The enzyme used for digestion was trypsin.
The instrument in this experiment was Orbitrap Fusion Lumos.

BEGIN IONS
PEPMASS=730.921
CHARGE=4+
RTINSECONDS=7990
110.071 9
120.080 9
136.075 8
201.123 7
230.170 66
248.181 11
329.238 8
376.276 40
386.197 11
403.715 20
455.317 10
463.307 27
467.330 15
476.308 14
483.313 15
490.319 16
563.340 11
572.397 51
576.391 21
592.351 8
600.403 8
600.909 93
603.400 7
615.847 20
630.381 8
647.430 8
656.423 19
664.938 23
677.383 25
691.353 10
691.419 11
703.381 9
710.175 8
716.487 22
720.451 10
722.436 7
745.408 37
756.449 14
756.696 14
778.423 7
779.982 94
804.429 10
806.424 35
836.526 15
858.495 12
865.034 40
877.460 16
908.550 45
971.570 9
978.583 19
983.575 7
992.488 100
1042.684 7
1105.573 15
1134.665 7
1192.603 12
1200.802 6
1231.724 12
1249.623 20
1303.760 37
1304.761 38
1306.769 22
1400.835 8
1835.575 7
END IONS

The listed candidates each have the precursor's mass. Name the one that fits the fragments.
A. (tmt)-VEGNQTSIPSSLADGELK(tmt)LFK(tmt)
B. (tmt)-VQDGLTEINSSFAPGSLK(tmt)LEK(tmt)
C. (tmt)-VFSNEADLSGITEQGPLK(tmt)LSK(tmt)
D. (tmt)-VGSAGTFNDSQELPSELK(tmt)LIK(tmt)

C

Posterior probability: 0.99
Ions assigned:
- immonium F, 120.08
- internal LS, 201.12
- tag ion, 230.17
- b1, 329.24
- y1, 376.28
- y2, 463.31
- y4++, 467.33
- b2, 476.31
- b3, 563.34
- y6++, 572.40
- y3, 576.39
- y7++, 600.91
- y8-NH3++, 656.42
- y8++, 664.94
- b4, 677.38
- y9-H2O++, 720.45
- y10++, 779.98
- b5, 806.42
- y11++, 836.53
- y12++, 865.03
- b6, 877.46
- y13++, 908.55
- b7, 992.49
- b8, 1105.57
- b9, 1192.60
- y7, 1200.80
- b10, 1249.62